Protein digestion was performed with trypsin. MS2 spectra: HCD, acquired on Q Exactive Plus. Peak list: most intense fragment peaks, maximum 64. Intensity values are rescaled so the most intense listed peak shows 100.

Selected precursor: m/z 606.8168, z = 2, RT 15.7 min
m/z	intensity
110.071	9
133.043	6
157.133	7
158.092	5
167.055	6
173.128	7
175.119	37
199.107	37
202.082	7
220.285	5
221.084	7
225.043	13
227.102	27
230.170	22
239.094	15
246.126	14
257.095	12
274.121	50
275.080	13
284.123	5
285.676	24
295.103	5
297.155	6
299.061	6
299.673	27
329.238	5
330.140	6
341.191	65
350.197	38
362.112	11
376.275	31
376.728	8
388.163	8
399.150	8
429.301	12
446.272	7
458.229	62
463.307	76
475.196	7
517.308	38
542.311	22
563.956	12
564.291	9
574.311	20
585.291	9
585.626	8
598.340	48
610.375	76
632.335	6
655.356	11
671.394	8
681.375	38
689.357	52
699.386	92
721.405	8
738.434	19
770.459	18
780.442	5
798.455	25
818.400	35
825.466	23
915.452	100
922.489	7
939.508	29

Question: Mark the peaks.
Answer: C(cam) immonium = 133.043, tag ion = 230.170, a(2)+ = 246.126, b(2)+ = 274.121, internal NSQ = 330.140, internal C(+57.02)NS = 362.112, y(1)+ = 376.275, b(3)+ = 388.163, y(2)+ = 463.307, b(4)+ = 475.196, y(3)+ = 610.375, y(4)-NH3+ = 721.405, y(4)+ = 738.434, y(5)+ = 825.466, y(6)-NH3+ = 922.489, y(6)+ = 939.508

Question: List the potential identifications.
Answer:
1. LC(+57.02)NSQFSK(+229.16) (almost certain)

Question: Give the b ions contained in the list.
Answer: b2, b3 and b4.